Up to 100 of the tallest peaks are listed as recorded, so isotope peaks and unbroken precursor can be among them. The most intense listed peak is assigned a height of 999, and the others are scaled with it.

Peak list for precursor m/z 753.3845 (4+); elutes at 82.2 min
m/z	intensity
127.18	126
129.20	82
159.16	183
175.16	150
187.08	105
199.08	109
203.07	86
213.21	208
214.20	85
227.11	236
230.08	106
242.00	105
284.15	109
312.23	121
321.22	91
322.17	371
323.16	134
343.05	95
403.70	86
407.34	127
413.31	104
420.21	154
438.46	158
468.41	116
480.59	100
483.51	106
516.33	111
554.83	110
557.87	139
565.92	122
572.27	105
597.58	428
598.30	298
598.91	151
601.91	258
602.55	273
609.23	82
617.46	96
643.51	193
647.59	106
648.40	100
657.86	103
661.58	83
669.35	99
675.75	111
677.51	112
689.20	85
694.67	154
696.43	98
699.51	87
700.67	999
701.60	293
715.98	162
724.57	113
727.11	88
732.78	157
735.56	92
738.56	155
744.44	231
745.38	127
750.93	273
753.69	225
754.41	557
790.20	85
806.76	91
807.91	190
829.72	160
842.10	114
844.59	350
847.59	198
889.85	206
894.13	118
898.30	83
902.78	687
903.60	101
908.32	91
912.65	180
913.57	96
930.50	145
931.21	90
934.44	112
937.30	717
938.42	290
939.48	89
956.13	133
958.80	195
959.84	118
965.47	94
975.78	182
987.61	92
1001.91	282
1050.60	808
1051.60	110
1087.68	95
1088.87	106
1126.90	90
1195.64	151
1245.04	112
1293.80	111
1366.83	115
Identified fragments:
mz,ion
159.16,imm. W
175.16,y1
203.07,b2
322.17,y2
420.21,y3-NH3
598.30,b12^2+
669.35,b6-H2O
700.67,y18^3+
744.44,b7
745.38,b7 iso1
750.93,y13^2+
937.30,y16^2+
1195.64,b12
Putative peptide: AMLKENGPAPEGEWADLAVLEPVRDFR
Reliability: fairly high
Chemical formula: C134H208N36O41S
Calculated monoisotopic mass: 3009.5018 Da
Mass error: +2.3 ppm
Share of listed intensity explained: 22%
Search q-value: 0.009
Observed mass: 3009.509 Da
Residues the ladder does not order: A1-M2, L3-G7, P8-A9, P10-E11, E13-W14, A15-D25

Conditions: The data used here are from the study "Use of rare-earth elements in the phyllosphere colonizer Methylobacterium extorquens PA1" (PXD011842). Organism: Methylorubrum extorquens PA1. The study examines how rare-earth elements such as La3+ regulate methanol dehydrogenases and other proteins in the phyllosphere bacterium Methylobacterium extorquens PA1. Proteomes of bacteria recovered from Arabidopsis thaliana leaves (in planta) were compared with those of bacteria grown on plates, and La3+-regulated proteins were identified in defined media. Sample conditions: strain: PA1; material: bacterial cells. Peptides were generated by digestion with trypsin. Fragmentation by HCD; spectra measured on Orbitrap Fusion. The fragment scans are low resolution (about ±0.5 m/z).